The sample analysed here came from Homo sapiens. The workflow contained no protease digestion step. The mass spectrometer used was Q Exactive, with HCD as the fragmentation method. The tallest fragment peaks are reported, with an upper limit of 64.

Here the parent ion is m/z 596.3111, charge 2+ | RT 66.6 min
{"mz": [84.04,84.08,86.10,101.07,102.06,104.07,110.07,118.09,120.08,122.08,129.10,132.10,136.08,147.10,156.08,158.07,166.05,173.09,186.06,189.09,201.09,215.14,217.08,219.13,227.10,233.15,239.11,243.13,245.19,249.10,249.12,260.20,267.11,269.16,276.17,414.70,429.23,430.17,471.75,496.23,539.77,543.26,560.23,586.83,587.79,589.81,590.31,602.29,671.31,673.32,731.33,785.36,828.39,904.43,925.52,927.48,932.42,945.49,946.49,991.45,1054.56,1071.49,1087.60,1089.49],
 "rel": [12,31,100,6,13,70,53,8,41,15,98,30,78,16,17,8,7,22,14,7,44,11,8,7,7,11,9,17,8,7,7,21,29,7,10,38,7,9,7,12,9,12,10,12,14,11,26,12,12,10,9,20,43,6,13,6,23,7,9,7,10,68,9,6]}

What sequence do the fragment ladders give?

With a charge of 2+, the precursor at m/z 596.3111 amounts to 1190.608 Da as a neutral molecule.

The y series goes from the C-terminus, and its starting value is water plus a proton (19.018):
y1 132.10: +113.08 = L/I
y2 260.20: +128.10 = K
y(n) 925.52: +665.32 = residues left unassigned
y(n) 1054.56: +129.04 = E
MH+ exceeds the last y ion by 137.05, corresponding to H

b series | from N-terminus | start H+ (1.007):
b2 267.11: +266.10 = a gap (could be E + H, in either order)
b3 430.17: +163.06 = Y
b4 543.26: +113.09 = L/I
b5 671.31: +128.05 = Q
b6 785.36: +114.05 = N
b7 932.42: +147.06 = F
End of the b ladder to MH+ - H2O: 241.18 = a gap (could be K + L/I, in either order)

The spectrum is assigned to HEYIQNFKI, calculated mass 1190.608 Da. Caveat: nothing in these steps tells L from I.

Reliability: confident
Peak identities: 84.04 is imm. E-H2O | 84.08 is imm. K-NH3 | 86.10 is imm. L/I | 101.07 is imm. Q | 102.06 is imm. E | 110.07 is imm. H | 120.08 is imm. F | 132.10 is y1 | 136.08 is imm. Y | 239.11 is a2 | 249.10 is b2-H2O | 260.20 is y2 | 267.11 is b2 | 430.17 is b3 | 543.26 is b4 | 671.31 is b5 | 785.36 is b6 | 904.43 is a7 | 925.52 is y7 | 932.42 is b7 | 1054.56 is y8